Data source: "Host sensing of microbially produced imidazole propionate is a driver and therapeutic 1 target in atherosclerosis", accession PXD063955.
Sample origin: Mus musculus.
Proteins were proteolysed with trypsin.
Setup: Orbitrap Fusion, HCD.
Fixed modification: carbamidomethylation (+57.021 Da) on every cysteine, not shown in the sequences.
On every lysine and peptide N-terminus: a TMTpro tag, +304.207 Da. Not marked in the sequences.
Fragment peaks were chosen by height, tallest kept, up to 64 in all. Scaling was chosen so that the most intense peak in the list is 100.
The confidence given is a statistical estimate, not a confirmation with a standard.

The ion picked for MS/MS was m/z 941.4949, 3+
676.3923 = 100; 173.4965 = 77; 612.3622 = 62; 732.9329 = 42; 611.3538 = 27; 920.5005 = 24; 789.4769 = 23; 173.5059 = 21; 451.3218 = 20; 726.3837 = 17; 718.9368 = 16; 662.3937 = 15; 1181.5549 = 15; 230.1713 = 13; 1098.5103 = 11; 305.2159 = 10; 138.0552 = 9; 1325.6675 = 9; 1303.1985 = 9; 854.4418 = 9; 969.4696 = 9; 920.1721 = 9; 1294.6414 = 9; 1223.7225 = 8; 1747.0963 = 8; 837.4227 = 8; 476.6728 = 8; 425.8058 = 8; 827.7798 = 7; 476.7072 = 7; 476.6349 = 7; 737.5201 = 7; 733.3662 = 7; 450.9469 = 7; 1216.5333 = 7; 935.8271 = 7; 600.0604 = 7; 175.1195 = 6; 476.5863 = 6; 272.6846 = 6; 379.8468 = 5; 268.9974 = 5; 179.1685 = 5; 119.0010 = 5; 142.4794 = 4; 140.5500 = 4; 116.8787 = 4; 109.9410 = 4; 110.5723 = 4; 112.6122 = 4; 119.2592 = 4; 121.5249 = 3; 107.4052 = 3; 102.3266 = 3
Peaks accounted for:
mz,ion
451.3218,y1 +K
611.3538,y2 +C
726.3837,y3 +N(+0.98)
854.4418,y4 +Q
969.4696,y5 +D
1098.5103,y6 +E
737.5201,b1 +K
425.8058,b2^2+ +L
1223.7225,b5 +EED
612.3622,b5^2+
676.3923,b6^2+ +Q
732.9329,b7^2+ +I
789.4769,b8^2+ +I
1181.5549,y7-CH4SO
1294.6414,y8-CH4SO
920.1721,prec-CH4SO^3+
935.8271,prec-NH3^3+
305.2159,whole tag
920.5005,prec-CH4SO^3+ isotope
First choice: KLEEDQIIM(+15.99)EDQN(+0.98)CK
Confidence: firm, 99%
Competing matches: nothing close
Calculated mass: 2821.4659 Da
Precursor mass error: -1.1 ppm
Matched intensity: 57%
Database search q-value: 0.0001
Measured neutral mass: 2821.463 Da